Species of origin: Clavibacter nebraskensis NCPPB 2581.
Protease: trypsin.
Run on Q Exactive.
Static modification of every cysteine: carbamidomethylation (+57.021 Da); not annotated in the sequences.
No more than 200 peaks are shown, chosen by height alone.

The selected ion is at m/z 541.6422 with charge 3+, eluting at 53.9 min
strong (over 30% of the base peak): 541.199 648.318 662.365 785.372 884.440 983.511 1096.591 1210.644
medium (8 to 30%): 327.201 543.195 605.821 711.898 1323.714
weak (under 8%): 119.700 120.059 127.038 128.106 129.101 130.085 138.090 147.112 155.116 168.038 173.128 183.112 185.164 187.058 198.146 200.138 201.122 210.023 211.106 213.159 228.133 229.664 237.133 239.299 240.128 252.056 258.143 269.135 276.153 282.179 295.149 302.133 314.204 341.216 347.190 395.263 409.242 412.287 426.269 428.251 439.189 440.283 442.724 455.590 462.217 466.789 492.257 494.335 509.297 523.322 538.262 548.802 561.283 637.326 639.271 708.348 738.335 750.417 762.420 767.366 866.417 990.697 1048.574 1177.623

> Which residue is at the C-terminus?
It is lysine (K).

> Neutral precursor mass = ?
The calculation (m/z − 1.00728) × 3 returns 1621.905 Da.

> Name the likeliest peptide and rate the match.
VTVLNLVVHSVDAEK (confidence 0.99)

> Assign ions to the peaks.
129.101: y1-H2O | 130.085: y1-NH3 | 147.112: y1 | 173.128: a2 | 183.112: b2-H2O | 185.164: internal VL-CO | 200.138: internal LN-CO | 201.122: b2 | 213.159: internal VL | 228.133: internal LN | 237.133: internal VH | 258.143: y2-H2O | 276.153: y2 | 282.179: b3-H2O | 302.133: internal SVD | 314.204: internal TVL | 327.201: internal VLN | 341.216: internal LNL | 347.190: y3 | 395.263: b4-H2O | 426.269: internal NLVV | 428.251: internal TVLN | 439.189: internal HSVD | 440.283: internal VLNL | 442.724: y8²⁺ | 462.217: y4 | 492.257: y9²⁺ | 548.802: y10²⁺ | 561.283: y5 | 605.821: y11²⁺ | 648.318: y6 | 662.365: y12²⁺ | 711.898: y13²⁺ | 762.420: y14²⁺ | 767.366: y7-H2O | 785.372: y7 | 884.440: y8 | 983.511: y9 | 1096.591: y10 | 1210.644: y11 | 1323.714: y12

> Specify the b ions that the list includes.
b2.